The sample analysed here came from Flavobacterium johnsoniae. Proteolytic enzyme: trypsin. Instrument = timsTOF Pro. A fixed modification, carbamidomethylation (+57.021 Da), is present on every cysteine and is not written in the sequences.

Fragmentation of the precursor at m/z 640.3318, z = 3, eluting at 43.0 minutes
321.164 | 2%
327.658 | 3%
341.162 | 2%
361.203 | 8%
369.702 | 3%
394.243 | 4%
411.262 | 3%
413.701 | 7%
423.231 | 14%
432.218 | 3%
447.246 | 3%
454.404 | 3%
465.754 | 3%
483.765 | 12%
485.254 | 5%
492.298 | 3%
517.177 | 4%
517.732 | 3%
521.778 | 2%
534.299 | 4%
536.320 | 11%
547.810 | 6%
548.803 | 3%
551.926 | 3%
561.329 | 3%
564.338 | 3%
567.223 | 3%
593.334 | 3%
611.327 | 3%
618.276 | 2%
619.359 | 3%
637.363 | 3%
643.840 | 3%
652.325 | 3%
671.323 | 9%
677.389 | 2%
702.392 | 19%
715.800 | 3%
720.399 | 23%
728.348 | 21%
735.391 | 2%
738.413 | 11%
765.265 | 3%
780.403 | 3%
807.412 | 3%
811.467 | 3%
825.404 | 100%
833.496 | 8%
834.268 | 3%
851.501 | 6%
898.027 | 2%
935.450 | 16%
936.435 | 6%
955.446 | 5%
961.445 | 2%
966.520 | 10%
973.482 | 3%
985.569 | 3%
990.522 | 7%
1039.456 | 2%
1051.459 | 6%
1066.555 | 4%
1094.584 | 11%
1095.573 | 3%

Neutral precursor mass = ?
1917.974 Da, obtained as 3 × (m/z − 1.00728).

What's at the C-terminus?
That is arginine (R).

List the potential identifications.
- TAHIITTLDQPGWFYR, 0.99

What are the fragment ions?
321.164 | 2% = none
327.658 | 3% = y4-NH3++
341.162 | 2% = int(PGW)
361.203 | 8% = none
369.702 | 3% = none
394.243 | 4% = none
411.262 | 3% = none
413.701 | 7% = none
423.231 | 14% = b4
432.218 | 3% = none
447.246 | 3% = none
454.404 | 3% = none
465.754 | 3% = none
483.765 | 12% = b9++
485.254 | 5% = y3
492.298 | 3% = none
517.177 | 4% = none
517.732 | 3% = none
521.778 | 2% = none
534.299 | 4% = none
536.320 | 11% = b5
547.810 | 6% = none
548.803 | 3% = none
551.926 | 3% = none
561.329 | 3% = none
564.338 | 3% = none
567.223 | 3% = none
593.334 | 3% = none
611.327 | 3% = none
618.276 | 2% = none
619.359 | 3% = b6-H2O
637.363 | 3% = b6
643.840 | 3% = none
652.325 | 3% = none
671.323 | 9% = y4
677.389 | 2% = none
702.392 | 19% = none
715.800 | 3% = none
720.399 | 23% = b7-H2O
728.348 | 21% = y5
735.391 | 2% = none
738.413 | 11% = b7
765.265 | 3% = none
780.403 | 3% = none
807.412 | 3% = none
811.467 | 3% = none
825.404 | 100% = y6
833.496 | 8% = b8-H2O
834.268 | 3% = none
851.501 | 6% = b8
898.027 | 2% = none
935.450 | 16% = none
936.435 | 6% = y7-NH3
955.446 | 5% = none
961.445 | 2% = none
966.520 | 10% = b9
973.482 | 3% = none
985.569 | 3% = none
990.522 | 7% = none
1039.456 | 2% = none
1051.459 | 6% = y8-NH3
1066.555 | 4% = none
1094.584 | 11% = b10
1095.573 | 3% = none

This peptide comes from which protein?
Putative NADPH-quinone reductase (Modulator of drug activity B) (SAMN05444388_1021, A0A1M5IAZ4), residues 122 to 137.